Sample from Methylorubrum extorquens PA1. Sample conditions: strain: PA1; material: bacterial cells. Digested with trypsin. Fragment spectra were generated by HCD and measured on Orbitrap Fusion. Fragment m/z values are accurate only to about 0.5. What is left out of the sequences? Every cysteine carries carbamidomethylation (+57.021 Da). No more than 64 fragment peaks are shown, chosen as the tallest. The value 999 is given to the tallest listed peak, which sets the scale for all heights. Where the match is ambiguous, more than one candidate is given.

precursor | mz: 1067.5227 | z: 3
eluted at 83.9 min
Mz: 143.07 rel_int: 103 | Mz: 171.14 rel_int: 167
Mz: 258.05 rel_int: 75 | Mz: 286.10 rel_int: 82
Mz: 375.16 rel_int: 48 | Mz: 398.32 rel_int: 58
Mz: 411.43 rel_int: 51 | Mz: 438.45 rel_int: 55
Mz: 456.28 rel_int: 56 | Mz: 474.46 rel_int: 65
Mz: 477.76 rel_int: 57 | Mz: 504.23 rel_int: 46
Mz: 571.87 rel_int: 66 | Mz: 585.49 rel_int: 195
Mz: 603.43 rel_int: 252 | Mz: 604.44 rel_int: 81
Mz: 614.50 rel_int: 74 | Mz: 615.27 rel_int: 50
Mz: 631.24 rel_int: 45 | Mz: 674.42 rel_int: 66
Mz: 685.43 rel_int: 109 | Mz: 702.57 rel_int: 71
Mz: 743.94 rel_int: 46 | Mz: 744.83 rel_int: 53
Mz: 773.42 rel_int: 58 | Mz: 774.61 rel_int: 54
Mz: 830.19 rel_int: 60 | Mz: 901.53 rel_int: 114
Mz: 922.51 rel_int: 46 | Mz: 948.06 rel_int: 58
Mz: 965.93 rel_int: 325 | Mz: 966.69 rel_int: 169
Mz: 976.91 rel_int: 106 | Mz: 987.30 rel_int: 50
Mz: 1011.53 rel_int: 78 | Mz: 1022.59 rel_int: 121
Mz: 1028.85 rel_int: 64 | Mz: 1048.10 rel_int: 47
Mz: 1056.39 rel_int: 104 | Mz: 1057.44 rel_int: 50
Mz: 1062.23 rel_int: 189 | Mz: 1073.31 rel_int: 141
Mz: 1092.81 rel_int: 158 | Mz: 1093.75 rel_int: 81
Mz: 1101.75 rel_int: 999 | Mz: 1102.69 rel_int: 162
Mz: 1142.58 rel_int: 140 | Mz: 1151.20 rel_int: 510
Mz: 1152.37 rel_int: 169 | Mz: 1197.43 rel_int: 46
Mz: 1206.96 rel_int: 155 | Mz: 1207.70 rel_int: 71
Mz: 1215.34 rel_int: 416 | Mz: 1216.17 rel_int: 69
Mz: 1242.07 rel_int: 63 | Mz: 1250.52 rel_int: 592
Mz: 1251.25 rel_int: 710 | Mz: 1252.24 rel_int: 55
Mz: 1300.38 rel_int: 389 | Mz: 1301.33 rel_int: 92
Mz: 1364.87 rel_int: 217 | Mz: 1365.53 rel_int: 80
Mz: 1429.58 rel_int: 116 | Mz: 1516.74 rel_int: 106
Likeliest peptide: VASSEEVAQVGTISANGDKEIGEMIAHAMQK (very likely)
Mods: none; Calculated monoisotopic mass: 3199.5489 Da; Error: -0.8 ppm; Measured neutral mass: 3199.546 Da; Order taken from the database: V1-A2, S3-E6, V10-I13, S14-E20, I21-I25, H27-K31
Peak labels:
Mz: 143.07 rel_int: 103 assignment: ? | Mz: 171.14 rel_int: 167 assignment: b2
Mz: 258.05 rel_int: 75 assignment: ? | Mz: 286.10 rel_int: 82 assignment: ?
Mz: 375.16 rel_int: 48 assignment: ? | Mz: 398.32 rel_int: 58 assignment: ?
Mz: 411.43 rel_int: 51 assignment: ? | Mz: 438.45 rel_int: 55 assignment: ?
Mz: 456.28 rel_int: 56 assignment: b5-18 | Mz: 474.46 rel_int: 65 assignment: ?
Mz: 477.76 rel_int: 57 assignment: ? | Mz: 504.23 rel_int: 46 assignment: ?
Mz: 571.87 rel_int: 66 assignment: ? | Mz: 585.49 rel_int: 195 assignment: ?
Mz: 603.43 rel_int: 252 assignment: b6 | Mz: 604.44 rel_int: 81 assignment: b6 13C
Mz: 614.50 rel_int: 74 assignment: y5 | Mz: 615.27 rel_int: 50 assignment: ?
Mz: 631.24 rel_int: 45 assignment: ? | Mz: 674.42 rel_int: 66 assignment: a7
Mz: 685.43 rel_int: 109 assignment: y6 | Mz: 702.57 rel_int: 71 assignment: ?
Mz: 743.94 rel_int: 46 assignment: ? | Mz: 744.83 rel_int: 53 assignment: ?
Mz: 773.42 rel_int: 58 assignment: b8 | Mz: 774.61 rel_int: 54 assignment: ?
Mz: 830.19 rel_int: 60 assignment: ? | Mz: 901.53 rel_int: 114 assignment: b9
Mz: 922.51 rel_int: 46 assignment: ? | Mz: 948.06 rel_int: 58 assignment: ?
Mz: 965.93 rel_int: 325 assignment: y18^2 | Mz: 966.69 rel_int: 169 assignment: ?
Mz: 976.91 rel_int: 106 assignment: ? | Mz: 987.30 rel_int: 50 assignment: b20^2
Mz: 1011.53 rel_int: 78 assignment: ? | Mz: 1022.59 rel_int: 121 assignment: ?
Mz: 1028.85 rel_int: 64 assignment: ? | Mz: 1048.10 rel_int: 47 assignment: ?
Mz: 1056.39 rel_int: 104 assignment: ? | Mz: 1057.44 rel_int: 50 assignment: ?
Mz: 1062.23 rel_int: 189 assignment: ? | Mz: 1073.31 rel_int: 141 assignment: ?
Mz: 1092.81 rel_int: 158 assignment: ? | Mz: 1093.75 rel_int: 81 assignment: ?
Mz: 1101.75 rel_int: 999 assignment: ? | Mz: 1102.69 rel_int: 162 assignment: ?
Mz: 1142.58 rel_int: 140 assignment: ? | Mz: 1151.20 rel_int: 510 assignment: ?
Mz: 1152.37 rel_int: 169 assignment: ? | Mz: 1197.43 rel_int: 46 assignment: ?
Mz: 1206.96 rel_int: 155 assignment: ? | Mz: 1207.70 rel_int: 71 assignment: ?
Mz: 1215.34 rel_int: 416 assignment: ? | Mz: 1216.17 rel_int: 69 assignment: ?
Mz: 1242.07 rel_int: 63 assignment: ? | Mz: 1250.52 rel_int: 592 assignment: y24^2
Mz: 1251.25 rel_int: 710 assignment: ? | Mz: 1252.24 rel_int: 55 assignment: ?
Mz: 1300.38 rel_int: 389 assignment: ? | Mz: 1301.33 rel_int: 92 assignment: ?
Mz: 1364.87 rel_int: 217 assignment: ? | Mz: 1365.53 rel_int: 80 assignment: ?
Mz: 1429.58 rel_int: 116 assignment: ? | Mz: 1516.74 rel_int: 106 assignment: ?